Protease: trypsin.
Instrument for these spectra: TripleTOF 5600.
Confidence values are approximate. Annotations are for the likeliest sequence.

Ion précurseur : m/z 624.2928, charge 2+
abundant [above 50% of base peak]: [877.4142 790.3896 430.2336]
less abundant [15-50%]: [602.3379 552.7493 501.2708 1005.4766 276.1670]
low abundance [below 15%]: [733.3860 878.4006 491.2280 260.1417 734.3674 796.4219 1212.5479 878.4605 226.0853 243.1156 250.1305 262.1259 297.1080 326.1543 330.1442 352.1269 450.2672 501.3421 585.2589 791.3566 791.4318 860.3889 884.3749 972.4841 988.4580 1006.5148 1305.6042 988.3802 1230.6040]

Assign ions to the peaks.
226.0853 [b3-NH3], 276.1670 [y2], 430.2336 [y4], 501.2708 [y5], 790.3896 [y8], 860.3889 [y9-NH3], 877.4142 [y9], 988.4580 [y10-NH3], 1005.4766 [y10]

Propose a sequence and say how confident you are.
{"GANQSGMTAPGTR": 0.99}

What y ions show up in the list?
y2, y4, y5, y8, y9 and y10.

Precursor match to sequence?
The m/z calculates to 624.2935, so the error is -1.1 ppm.